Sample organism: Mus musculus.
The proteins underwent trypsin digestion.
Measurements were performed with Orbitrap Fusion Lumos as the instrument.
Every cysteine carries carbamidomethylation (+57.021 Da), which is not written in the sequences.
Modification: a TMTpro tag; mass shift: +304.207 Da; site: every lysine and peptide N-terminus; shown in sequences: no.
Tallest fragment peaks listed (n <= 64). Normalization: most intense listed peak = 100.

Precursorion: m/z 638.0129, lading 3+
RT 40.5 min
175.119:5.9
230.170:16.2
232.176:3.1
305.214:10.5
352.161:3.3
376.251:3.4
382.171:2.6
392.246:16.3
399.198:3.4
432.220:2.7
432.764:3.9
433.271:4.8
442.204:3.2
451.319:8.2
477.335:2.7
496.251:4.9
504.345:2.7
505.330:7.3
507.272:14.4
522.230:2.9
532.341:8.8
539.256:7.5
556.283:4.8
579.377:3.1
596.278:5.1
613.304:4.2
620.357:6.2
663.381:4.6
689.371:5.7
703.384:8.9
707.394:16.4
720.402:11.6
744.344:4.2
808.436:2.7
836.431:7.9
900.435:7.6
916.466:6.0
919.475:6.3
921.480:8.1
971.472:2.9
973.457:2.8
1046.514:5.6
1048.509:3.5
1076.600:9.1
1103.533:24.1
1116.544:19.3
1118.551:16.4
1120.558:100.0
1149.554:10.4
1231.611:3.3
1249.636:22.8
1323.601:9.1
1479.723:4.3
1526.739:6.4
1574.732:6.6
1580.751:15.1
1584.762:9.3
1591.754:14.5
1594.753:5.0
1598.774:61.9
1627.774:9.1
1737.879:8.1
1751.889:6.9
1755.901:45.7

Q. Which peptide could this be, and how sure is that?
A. SDISEPDREQK - very high, 99%

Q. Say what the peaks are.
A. 707.394 b4, 392.246 b1, 507.272 b2, 305.214 cleaved tag, 1076.600 y6, 703.384 y9++, 451.319 y1, 836.431 b5, 620.357 b3, 689.371 b4-H2O, 432.764 y4++, 1048.509 b7, 579.377 y2, 808.436 a5

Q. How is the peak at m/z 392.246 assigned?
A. m/z: 392.246 | Ion: b1 | Description: the first residue (S), charge 1+

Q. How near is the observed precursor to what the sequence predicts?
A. Calc. m/z 638.0138, error -1.4 ppm.